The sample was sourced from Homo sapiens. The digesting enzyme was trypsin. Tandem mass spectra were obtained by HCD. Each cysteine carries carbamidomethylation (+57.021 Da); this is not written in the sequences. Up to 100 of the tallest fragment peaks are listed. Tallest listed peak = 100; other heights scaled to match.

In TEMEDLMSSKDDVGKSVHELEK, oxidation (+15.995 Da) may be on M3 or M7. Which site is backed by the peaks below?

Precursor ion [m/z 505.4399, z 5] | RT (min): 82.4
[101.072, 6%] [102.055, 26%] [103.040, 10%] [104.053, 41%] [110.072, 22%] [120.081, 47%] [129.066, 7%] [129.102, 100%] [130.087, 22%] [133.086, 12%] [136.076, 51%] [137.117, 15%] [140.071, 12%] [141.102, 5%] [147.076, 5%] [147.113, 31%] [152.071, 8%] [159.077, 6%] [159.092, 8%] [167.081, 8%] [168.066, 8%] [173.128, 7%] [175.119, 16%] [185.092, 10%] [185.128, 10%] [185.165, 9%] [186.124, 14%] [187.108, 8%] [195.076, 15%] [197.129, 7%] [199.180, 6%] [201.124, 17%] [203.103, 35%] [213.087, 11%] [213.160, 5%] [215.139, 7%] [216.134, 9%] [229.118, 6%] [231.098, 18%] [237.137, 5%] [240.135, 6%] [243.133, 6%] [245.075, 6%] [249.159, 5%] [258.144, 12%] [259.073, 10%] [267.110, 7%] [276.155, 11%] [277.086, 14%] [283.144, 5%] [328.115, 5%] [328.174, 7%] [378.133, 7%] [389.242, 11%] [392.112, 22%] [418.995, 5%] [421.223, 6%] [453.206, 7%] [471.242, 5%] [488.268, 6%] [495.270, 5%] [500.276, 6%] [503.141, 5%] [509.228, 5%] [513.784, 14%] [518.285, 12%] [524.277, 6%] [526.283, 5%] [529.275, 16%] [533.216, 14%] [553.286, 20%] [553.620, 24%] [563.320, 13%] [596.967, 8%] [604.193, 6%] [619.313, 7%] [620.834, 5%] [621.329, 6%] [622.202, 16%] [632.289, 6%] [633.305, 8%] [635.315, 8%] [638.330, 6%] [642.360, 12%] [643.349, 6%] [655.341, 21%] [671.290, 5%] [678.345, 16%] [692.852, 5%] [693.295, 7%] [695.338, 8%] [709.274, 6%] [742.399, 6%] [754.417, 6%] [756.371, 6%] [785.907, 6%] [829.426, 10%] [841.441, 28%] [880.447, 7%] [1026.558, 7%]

Modified at M3: TEM(+15.99)EDLMSSKDDVGKSVHELEK. Fits M3, not M7: b3 at 378.133, y16+++ at 596.967 and b5 at 622.202.

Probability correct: 99%
Assignments:
- imm E, 102.06
- imm M, 104.05
- imm H, 110.07
- y1-H2O, 129.10
- y1-NH3, 130.09
- y1, 147.11
- a2, 203.10
- b2-H2O, 213.09
- b2, 231.10
- y2-H2O, 258.14
- y2, 276.16
- y5++, 328.17
- b3, 378.13
- y3, 389.24
- internal M(+15.99)ED, 392.11
- y7++, 421.22
- y13+++, 495.27
- y4-H2O, 500.28
- y9++, 513.78
- y4, 518.29
- y14+++, 524.28
- y15+++, 553.29
- y15+++ isotope, 553.62
- y10++, 563.32
- y16+++, 596.97
- b5-H2O, 604.19
- y11++, 620.83
- b5, 622.20
- y5, 655.34
- b6-CH4SO, 671.29
- y12++, 678.35
- y13++, 742.40
- y6, 754.42
- y14++, 785.91
- y15++, 829.43
- y7, 841.44
- y9, 1026.56